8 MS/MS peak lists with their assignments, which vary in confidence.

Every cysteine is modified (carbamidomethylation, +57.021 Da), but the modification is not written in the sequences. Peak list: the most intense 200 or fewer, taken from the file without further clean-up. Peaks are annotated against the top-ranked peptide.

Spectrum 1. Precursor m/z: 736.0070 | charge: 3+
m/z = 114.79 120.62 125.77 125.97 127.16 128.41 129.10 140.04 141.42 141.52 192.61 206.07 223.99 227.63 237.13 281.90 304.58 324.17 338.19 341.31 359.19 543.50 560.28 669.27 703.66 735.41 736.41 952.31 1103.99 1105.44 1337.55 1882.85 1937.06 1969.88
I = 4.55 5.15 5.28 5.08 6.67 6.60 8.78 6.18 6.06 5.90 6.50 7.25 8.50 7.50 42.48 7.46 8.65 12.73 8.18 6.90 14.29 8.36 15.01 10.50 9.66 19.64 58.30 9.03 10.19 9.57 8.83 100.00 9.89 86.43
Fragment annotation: y3 = 359.19; y17 = 1882.85; y18 = 1969.88; b2 = 237.13; b3 = 324.17; y1-H2O = 129.10
Match: VHSPSGAVEECHVSELEPDK [low]

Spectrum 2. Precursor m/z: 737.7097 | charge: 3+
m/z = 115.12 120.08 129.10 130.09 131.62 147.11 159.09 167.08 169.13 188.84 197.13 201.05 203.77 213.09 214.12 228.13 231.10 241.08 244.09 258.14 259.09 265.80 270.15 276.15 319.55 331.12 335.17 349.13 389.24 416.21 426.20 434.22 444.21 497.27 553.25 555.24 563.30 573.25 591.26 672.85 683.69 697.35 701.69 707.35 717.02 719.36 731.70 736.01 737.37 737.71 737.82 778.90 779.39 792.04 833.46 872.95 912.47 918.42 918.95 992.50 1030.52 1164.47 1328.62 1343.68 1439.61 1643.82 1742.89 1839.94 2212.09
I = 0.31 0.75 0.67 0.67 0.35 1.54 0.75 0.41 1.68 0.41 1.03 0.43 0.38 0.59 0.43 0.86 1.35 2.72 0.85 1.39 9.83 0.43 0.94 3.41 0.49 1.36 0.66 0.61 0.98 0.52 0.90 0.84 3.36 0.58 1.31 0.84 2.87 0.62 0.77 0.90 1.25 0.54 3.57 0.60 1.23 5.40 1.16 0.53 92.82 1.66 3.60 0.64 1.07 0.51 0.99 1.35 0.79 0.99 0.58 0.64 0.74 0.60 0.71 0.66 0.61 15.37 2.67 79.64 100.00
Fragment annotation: y1 = 147.11; y3 = 335.17; y5 = 553.25; y9 = 1030.52; y12 = 1343.68; y14++ = 778.90; y15 = 1643.82; y16 = 1742.89; y17 = 1839.94; b2 = 259.09; y1-H2O = 129.10; y1-NH3 = 130.09; y10-H2O++ = 563.30; b2-H2O = 241.08; a2 = 231.10; precursor-H2O+++ = 731.70; precursor+++ = 737.71; internal-PV-CO = 169.13; internal-PV = 197.13; internal-NV = 214.12; internal-QV = 228.13; internal-PVSNV = 497.27
Match: EEIPVSNVAELLHQVSMGMK [high]
Precursor error: -0.1 ppm; Bond coverage: 10 of 19; Order not fixed by the main ion series: N7-V8, A9-L11, L12-V15, S16-M17, G18-M19

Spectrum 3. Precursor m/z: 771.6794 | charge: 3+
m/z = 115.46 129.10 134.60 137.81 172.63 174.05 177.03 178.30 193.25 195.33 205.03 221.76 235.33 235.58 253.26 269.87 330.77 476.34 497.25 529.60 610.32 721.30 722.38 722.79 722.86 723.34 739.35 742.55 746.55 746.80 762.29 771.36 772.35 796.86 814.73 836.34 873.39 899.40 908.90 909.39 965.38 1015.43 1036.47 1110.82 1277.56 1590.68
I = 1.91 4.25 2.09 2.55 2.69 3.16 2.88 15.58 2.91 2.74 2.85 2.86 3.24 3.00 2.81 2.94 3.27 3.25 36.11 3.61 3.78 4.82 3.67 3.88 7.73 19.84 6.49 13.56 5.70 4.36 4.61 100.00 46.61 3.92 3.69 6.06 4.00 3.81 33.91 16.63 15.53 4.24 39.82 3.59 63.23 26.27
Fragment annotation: y6 = 721.30; y7 = 836.34; y8 = 965.38; y11 = 1277.56; y14 = 1590.68; y16++ = 908.90; b5 = 497.25; b7 = 723.34; b10 = 1036.47; b14++ = 739.35; b15++ = 796.86; y16++ iso1 = 909.39
Match: AGRPDPEPSEPSKEDQESSDR [high]
Precursor error: +0.5 ppm; Bond coverage: 6 of 20; Order not fixed by the main ion series: A1-D5, P6-E7, P8-E10, P11-K13, Q16-R21

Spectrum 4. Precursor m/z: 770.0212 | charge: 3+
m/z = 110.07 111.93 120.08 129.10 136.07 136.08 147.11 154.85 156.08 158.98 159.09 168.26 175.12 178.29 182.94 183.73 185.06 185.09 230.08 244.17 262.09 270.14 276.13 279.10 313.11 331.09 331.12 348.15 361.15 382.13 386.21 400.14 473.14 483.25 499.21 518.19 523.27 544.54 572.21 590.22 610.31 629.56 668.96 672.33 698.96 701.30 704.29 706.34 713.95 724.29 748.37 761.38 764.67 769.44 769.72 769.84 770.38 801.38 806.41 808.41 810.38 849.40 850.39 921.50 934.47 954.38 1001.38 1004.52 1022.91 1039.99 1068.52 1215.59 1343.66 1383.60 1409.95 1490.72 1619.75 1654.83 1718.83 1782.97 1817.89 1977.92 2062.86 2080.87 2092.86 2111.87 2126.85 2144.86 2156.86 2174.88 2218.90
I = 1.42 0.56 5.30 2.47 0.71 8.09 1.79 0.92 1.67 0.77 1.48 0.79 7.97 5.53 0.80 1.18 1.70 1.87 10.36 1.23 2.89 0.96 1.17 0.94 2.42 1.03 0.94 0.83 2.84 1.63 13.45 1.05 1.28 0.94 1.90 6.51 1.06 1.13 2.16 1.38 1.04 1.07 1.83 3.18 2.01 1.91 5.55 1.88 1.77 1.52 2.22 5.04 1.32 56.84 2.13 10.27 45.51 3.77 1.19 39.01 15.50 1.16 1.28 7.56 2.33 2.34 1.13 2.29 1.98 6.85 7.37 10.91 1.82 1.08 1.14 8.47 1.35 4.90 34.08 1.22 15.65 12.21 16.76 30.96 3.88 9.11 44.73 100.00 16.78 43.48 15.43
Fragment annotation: y1 = 175.12; y3 = 386.21; y4 = 523.27; y5 = 610.31; y7 = 808.41; y9 = 1068.52; y10 = 1215.59; y11 = 1343.66; y11++ = 672.33; y12 = 1490.72; y13 = 1619.75; y13++ = 810.38; y14 = 1718.83; y15 = 1817.89; y16 = 1977.92; y17++ = 1039.99; b2 = 230.08; b3 = 331.12; b5 = 590.22; y9-CH4SO = 1004.52; y13-H2O++ = 801.38; y14-CH4SO = 1654.83; b3-H2O = 313.11; b4-H2O = 473.14; b5-H2O = 572.21; internal-TCV = 361.15; immonium H = 110.07; immonium F = 120.08
Match: DNTCVVEFQFM[Oxidation]LPTSHPNR [very high]
Precursor error: +0.2 ppm; Bond coverage: 14 of 18; Order not fixed by the main ion series: D1-N2, M11-L12, P13-T14, P17-N18

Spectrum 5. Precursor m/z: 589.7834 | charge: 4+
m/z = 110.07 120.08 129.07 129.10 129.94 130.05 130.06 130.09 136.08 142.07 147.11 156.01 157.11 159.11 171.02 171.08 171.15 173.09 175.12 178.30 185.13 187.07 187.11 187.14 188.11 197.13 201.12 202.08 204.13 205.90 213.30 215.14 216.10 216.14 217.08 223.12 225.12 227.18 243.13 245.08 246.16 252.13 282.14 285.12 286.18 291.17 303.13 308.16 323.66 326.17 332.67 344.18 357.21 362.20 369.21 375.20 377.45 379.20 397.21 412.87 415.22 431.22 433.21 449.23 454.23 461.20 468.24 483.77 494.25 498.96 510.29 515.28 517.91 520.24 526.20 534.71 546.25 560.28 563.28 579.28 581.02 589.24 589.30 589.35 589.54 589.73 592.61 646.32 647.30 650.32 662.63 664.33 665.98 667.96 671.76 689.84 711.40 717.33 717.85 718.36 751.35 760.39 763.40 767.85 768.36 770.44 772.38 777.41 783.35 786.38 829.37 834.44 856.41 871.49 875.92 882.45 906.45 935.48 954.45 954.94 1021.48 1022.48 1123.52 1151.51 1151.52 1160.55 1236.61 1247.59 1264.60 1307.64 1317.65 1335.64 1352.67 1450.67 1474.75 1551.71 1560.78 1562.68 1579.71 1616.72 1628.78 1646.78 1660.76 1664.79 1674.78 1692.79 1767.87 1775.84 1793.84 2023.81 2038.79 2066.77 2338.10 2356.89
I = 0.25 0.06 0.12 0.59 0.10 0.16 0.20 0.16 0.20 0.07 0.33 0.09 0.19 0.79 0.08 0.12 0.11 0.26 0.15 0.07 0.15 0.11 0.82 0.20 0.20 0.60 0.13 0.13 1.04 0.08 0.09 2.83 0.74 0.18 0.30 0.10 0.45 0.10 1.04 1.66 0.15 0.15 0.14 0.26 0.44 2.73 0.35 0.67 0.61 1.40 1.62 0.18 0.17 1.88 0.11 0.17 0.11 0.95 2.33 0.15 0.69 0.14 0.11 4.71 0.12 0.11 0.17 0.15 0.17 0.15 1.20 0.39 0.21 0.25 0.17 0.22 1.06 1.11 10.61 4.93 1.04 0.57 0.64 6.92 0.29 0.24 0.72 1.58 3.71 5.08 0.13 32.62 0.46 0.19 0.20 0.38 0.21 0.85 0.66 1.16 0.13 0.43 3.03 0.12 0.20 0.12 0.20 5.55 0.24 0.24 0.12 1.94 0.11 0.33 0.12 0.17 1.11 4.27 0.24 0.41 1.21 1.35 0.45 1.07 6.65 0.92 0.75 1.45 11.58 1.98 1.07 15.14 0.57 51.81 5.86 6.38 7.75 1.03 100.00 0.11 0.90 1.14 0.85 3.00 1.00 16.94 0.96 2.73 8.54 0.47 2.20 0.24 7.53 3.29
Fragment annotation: y1 = 147.11; y2 = 204.13; y3 = 291.17; y4 = 362.20; y5 = 449.23; y5++ = 225.12; y6 = 563.28; y6++ = 282.14; y7 = 664.33; y7++ = 332.67; y8 = 777.41; y9 = 906.45; y10 = 1021.48; b4 = 494.25; b6 = 751.35; b7++ = 454.23; b8 = 1022.48; b9 = 1151.51; b10 = 1264.60; b11 = 1335.64; b12 = 1450.67; b13 = 1579.71; b14 = 1692.79; b15 = 1793.84; b16++ = 954.45; y1-H2O = 129.10; y1-NH3 = 130.09; y2-NH3 = 187.11; y4-NH3++ = 173.09; y5-H2O = 431.22; y6-NH3 = 546.25; y7-H2O = 646.32; y7-NH3 = 647.30; y7-H2O++ = 323.66; y8-NH3 = 760.39; b12-NH3++ = 717.33; b13-NH3 = 1562.68; b14-H2O = 1674.78; b15-H2O = 1775.84; a9 = 1123.52; a10 = 1236.61; a11 = 1307.64; a13 = 1551.71; a14 = 1664.79; internal-LA = 185.13; internal-AD = 187.07; internal-IT-CO = 187.14; internal-IT-H2O = 197.13; internal-NS = 202.08; internal-IT = 215.14; internal-TN = 216.10; internal-DE-CO = 217.08; internal-EL = 243.13; internal-DE = 245.08; internal-TNS-H2O = 285.12; internal-TNS = 303.13; internal-EIT-H2O = 326.17; internal-EIT = 344.18; immonium H = 110.07; y2-NH3 iso1 = 188.11; internal-IT iso1 = 216.14
Match: RHAEQERDELADEITNSASGK [very high]
Precursor error: -0.3 ppm; Bond coverage: 16 of 20; Order not fixed by the main ion series: R1-E4, Q5-E6

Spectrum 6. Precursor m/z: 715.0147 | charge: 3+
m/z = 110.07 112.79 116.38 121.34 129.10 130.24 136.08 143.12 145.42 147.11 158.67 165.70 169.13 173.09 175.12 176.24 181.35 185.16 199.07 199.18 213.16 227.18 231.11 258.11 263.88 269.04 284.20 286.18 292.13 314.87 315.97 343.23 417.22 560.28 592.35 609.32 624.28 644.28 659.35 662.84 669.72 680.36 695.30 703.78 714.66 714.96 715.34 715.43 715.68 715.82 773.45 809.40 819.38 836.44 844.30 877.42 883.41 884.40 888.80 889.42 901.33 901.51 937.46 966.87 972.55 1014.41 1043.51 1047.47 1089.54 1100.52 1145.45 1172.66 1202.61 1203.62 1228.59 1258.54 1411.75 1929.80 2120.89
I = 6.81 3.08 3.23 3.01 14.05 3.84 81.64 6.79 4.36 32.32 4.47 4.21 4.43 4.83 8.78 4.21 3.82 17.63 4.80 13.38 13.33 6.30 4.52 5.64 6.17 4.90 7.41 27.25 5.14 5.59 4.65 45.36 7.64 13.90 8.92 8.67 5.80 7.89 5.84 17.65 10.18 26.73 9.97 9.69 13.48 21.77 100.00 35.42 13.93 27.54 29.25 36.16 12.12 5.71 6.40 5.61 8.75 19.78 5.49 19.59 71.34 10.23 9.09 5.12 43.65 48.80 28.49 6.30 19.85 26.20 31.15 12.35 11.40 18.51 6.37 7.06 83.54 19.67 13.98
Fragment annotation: y1 = 147.11; y5 = 609.32; y6 = 680.36; y7 = 809.40; y8 = 937.46; y9 = 1100.52; y11 = 1228.59; b10 = 1043.51; y1-H2O = 129.10; y16-H2O++ = 884.40; internal-GAY = 292.13; immonium Y = 136.08
Match: KQTIDNSQGAYQEAFDISK [high]
Precursor error: -0.3 ppm; Bond coverage: 7 of 18; Order not fixed by the main ion series: K1-Q8, G9-A10, F15-S18

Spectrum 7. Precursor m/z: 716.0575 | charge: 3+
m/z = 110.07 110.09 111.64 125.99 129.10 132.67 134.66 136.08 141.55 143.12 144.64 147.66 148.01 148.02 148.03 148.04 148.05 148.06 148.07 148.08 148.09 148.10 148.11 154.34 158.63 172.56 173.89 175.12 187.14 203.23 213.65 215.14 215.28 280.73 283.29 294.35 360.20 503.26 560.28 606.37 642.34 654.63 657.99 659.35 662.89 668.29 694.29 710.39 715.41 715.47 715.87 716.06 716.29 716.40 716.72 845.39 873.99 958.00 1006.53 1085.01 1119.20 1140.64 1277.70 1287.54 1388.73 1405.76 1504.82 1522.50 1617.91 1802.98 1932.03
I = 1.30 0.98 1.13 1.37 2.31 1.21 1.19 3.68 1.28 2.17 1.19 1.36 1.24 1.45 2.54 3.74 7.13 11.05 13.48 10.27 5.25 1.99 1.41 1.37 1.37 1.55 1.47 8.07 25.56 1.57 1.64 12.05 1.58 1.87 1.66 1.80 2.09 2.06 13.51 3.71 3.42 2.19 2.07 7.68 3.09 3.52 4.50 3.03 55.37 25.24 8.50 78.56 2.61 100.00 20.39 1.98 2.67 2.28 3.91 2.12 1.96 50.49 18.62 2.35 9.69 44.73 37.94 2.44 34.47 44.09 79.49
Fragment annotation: y1 = 175.12; y6++ = 360.20; y11 = 1140.64; y12 = 1277.70; y13 = 1405.76; y14 = 1504.82; y15 = 1617.91; y17 = 1802.98; y18 = 1932.03; b2 = 215.14; b6 = 642.34; b9 = 1006.53; y2-NH3++ = 148.08; y13-NH3 = 1388.73; y18-NH3++ = 958.00; a2 = 187.14; precursor+++ = 716.06; immonium H = 110.07
Match: TLEGQLVQHPGPGIPRPGHR [high]
Precursor error: -2.3 ppm; Bond coverage: 9 of 19; Order not fixed by the main ion series: T1-L2, G4-Q5, P10-I14, P15-H19

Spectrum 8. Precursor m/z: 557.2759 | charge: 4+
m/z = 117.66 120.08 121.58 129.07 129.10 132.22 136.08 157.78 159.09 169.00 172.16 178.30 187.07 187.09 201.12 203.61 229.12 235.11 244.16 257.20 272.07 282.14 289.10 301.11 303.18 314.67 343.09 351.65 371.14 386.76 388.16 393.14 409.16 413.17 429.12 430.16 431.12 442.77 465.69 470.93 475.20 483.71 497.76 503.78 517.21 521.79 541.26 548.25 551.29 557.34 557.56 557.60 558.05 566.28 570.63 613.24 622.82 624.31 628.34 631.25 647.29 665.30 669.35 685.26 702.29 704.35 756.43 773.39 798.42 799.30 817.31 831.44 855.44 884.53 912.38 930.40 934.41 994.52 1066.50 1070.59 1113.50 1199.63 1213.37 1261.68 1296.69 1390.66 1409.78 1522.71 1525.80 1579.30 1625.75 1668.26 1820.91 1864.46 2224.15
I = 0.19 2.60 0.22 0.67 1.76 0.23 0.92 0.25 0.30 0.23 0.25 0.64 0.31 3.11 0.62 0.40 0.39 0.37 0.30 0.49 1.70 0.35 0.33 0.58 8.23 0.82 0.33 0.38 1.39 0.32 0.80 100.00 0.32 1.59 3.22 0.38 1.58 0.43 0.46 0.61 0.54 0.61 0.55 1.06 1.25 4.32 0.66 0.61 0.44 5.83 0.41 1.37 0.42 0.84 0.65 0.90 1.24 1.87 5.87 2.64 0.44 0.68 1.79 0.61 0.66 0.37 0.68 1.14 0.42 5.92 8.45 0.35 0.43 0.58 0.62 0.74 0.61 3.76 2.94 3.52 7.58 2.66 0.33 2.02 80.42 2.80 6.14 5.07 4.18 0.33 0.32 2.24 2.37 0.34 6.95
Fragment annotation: y2 = 303.18; y5 = 628.34; y5++ = 314.67; y6 = 756.43; y7 = 884.53; y7++ = 442.77; y9 = 1070.59; y10 = 1199.63; y11 = 1296.69; y12 = 1409.78; y14++ = 798.42; y15++ = 855.44; y15+++ = 570.63; b2 = 289.10; b3 = 388.16; b4 = 517.21; b5 = 631.25; b6 = 702.29; b7 = 817.31; b8 = 930.40; y16-H2O = 1820.91; b2-NH3 = 272.07; b3-NH3 = 371.14; b5-H2O = 613.24; b6-NH3 = 685.26; b7-H2O = 799.30; b8-H2O = 912.38; internal-AD = 187.07; internal-VE-CO = 201.12; internal-VE = 229.12; internal-KK = 257.20; internal-NAD = 301.11; internal-PEGE = 413.17; internal-ENAD = 430.16; internal-PEGEK = 541.26; internal-PEGEKK = 669.35
Match: QCVENADLPEGEKKPIDQR [high]
Precursor error: -0.1 ppm; Bond coverage: 13 of 18; Order not fixed by the main ion series: Q1-C2, G11-E12, P15-D17, Q18-R19

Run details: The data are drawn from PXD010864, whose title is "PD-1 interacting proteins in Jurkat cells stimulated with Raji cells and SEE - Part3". The sample derives from Homo sapiens. Affinity purification-mass spectrometry of Twin-Strep-tagged PD-1 expressed in Jurkat T cells to define the PD-1 interactome after contact with Raji B cells, with or without PD-L1 and the superantigen SEE. Cells were lysed before or 2 and 5 min after contact, with untagged PD-1 Jurkat cells as specificity controls, in three biological replicates. The runs here are peak lists from data-dependent runs used for spectral library building. The enzyme used for digestion was trypsin. Acquisition was done on Orbitrap Fusion Lumos. The peak lists were processed by MaxQuant, which moves fragments of known charge to their 1+ m/z.